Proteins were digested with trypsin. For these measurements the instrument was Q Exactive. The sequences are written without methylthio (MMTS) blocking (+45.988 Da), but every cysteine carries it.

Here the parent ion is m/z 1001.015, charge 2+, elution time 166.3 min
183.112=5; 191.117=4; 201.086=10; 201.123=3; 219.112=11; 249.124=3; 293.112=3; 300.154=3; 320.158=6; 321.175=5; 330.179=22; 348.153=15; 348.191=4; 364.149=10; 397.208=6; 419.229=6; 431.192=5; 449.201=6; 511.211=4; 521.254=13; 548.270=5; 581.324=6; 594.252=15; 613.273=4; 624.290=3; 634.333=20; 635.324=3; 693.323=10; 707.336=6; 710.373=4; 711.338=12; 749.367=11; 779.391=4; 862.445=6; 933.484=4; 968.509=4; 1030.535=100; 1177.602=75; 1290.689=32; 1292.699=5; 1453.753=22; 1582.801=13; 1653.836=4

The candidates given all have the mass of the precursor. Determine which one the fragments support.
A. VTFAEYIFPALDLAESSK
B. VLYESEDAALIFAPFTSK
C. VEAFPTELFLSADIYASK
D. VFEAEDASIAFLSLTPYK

Which one? A, VTFAEYIFPALDLAESSK.

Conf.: 99%
Peak annotations: b2-18 183.112; internal-FA-28 191.117; internal-AE 201.086; b2 201.123; internal-FA 219.112; internal-TF 249.124; internal-EY 293.112; internal-ALD 300.154; internal-TFA 320.158; y3 321.175; b3-18 330.179; internal-FAE 348.153; b3 348.191; internal-AEY 364.149; internal-PALD 397.208; b4 419.229; internal-TFAE 449.201; y5 521.254; b5 548.270; internal-PALDLA 581.324; y6 634.333; b6-18 693.323; b6 711.338; y7 749.367; y8 862.445; y9 933.484; y10 1030.535; y11 1177.602; y12 1290.689; y13 1453.753; y14 1582.801; y15 1653.836